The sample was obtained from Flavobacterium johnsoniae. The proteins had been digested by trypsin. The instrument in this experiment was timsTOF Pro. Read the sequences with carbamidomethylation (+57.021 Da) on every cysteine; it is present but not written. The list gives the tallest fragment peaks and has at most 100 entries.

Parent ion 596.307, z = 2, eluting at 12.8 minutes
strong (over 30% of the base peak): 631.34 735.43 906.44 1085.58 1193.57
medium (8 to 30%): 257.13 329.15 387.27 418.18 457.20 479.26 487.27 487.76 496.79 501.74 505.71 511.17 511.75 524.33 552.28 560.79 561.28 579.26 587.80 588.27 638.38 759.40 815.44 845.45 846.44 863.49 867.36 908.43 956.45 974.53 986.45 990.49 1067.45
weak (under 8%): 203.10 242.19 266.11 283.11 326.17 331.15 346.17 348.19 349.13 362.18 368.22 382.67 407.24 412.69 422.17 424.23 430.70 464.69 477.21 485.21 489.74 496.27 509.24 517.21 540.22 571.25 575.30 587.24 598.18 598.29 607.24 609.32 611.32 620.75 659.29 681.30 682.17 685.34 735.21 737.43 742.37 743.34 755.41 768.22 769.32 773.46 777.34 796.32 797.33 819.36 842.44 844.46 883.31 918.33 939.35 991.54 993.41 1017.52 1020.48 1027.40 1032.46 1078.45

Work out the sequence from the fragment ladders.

The precursor ion (m/z 596.307, charge 2+) has a neutral mass of 1190.599 Da.

y ladder, starting at 19.018 for water plus a proton, read from the C-terminus:
y? 387.27: +368.25 = a gap, left open
y? 524.33: +137.06 = H
y? 638.38: +114.05 = N
y? 735.43: +97.05 = P
y? 863.49: +128.06 = Q
y? 991.54: +128.05 = Q
Last y ion to MH+: 200.07 = a gap, perhaps A + E

With a proton (1.007) as the starting point, the b ladder from the N-terminus reads:
b? 329.15: +328.14 = a gap, left open
b? 457.20: +128.05 = Q
b? 1017.52: +560.32 = a gap, left open
Last b -> MH+ - H2O (whole peptide): 156.08 = R

From b 1017.52, y 387.27 and the neutral mass: 212.18 = a gap, left open

The steps fix [gap 200.07]QQPNH[gap 212.18]R, where a mass stands for residues that they leave open.

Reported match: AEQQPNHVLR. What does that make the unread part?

AE accounts for the 200.07 gap (calc. 200.080).
VL accounts for the 212.18 gap (calc. 212.152).
Its calculated mass is 1190.616 Da, and the precursor gives 1190.599.

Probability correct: 90%
Labelled peaks: y3 (387.27), y4 (524.33), y5 (638.38), y6 (735.43), y6^2+ (368.22), y7 (863.49), y8 (991.54), y8^2+ (496.27), y9^2+ (560.79), b3 (329.15), b4 (457.20), b9 (1017.52), y8-17 (974.53), y8-17^2+ (487.76), y9-17^2+ (552.28), precursor-17^2+ (587.80)